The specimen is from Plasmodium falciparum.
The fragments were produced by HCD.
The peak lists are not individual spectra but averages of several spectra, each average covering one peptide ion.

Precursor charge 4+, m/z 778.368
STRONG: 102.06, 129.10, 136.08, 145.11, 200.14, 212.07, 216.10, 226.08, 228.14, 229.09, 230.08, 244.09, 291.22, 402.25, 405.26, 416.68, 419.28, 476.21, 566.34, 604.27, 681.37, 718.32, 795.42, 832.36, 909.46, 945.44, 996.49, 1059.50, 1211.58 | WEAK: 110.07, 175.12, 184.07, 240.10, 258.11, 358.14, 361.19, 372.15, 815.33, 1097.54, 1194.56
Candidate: (itraq4)-SEDQNNINNEQENILNTSNNDFQK(itraq4) (confidence 99%)
Modified residues: an iTRAQ 4-plex tag on the N-terminus and an iTRAQ 4-plex tag on K24; Formula: C121[13C]6H200N38[15N]2O51
Ions assigned: E immonium (102.06), whole tag (145.11), int(NI-CO) (200.14), int(NT) (216.10), int(NI) (228.14), int(NN) (229.09), int(ND) (230.08), int(EQ-H2O) (240.10), int(DQ) (244.09), int(EQ) (258.11), y1 (291.22), int(DQN) (358.14), b2 (361.19), int(NEQ) (372.15), y2-NH3 (402.25), y2 (419.28), b3 (476.21), y3 (566.34), b4 (604.27), y4 (681.37), b5 (718.32), y5 (795.42), b6-NH3 (815.33), b6 (832.36), y6 (909.46), b7 (945.44), y7 (996.49), b8 (1059.50), y8 (1097.54), y9-NH3 (1194.56), y9 (1211.58)